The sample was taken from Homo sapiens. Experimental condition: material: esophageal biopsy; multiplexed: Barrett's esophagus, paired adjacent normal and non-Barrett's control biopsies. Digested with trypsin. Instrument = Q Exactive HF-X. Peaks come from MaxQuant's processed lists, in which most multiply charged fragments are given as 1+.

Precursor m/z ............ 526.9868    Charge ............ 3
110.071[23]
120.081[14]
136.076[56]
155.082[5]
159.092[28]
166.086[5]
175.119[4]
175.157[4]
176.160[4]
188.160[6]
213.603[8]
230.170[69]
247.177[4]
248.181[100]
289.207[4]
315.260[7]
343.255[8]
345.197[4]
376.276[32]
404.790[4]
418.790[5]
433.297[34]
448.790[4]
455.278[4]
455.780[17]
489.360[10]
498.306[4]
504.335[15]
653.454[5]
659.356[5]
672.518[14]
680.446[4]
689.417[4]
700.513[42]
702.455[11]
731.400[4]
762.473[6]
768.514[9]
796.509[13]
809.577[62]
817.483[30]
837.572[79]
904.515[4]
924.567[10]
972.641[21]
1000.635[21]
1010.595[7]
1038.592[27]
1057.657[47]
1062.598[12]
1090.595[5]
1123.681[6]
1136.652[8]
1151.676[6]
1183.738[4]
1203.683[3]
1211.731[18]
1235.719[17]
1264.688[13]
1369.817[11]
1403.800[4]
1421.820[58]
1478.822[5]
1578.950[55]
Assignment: [TMT6plex]-K[TMT6plex]DDSWLK[TMT6plex] (60%) / anything else (40%)
Precursor neutral mass: 1577.939 Da
Labelled peaks:
159.092  Imm-W
230.170  whole tag
376.276  y1
489.360  y2
702.455  b2
762.473  y4
817.483  b3
904.515  b4
1062.598  a5
1090.595  b5
1203.683  b6
1578.950  precursor